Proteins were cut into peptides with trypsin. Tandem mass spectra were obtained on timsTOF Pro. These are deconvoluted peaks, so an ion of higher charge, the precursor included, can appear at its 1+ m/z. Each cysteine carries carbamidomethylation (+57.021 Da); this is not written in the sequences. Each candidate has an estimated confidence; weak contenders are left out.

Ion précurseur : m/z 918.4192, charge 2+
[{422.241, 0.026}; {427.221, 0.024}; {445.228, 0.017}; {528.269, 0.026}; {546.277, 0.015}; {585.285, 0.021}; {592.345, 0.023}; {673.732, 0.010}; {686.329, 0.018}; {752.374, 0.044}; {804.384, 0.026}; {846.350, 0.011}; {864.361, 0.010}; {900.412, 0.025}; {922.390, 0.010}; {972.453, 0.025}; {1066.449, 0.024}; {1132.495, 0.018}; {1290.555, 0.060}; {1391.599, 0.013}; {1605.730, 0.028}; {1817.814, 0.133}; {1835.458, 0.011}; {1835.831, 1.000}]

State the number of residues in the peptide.
15 residues.

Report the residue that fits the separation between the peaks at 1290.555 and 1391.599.
A gap of 101.044 fits threonine (T), residue mass 101.048.

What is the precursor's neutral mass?
The neutral mass is 1834.824 Da, from (m/z − 1.00728) × 2.

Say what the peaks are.
422.241  y3
592.345  y5
752.374  y6
972.453  y8
1132.495  y9
1290.555  y11
1391.599  y12
1605.730  y13
445.228  b3
546.277  b4
864.361  b7
427.221  b3-H2O
528.269  b4-H2O
585.285  b5-H2O
686.329  b6-H2O
846.350  b7-H2O
1066.449  b9-H2O
1835.831  precursor

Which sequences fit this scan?
ETK[hydroxyisobutyryl]TGTCGYCGLQFK
Confidence: 0.90
Lower-ranked matches: none

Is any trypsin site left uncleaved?
No missed sites.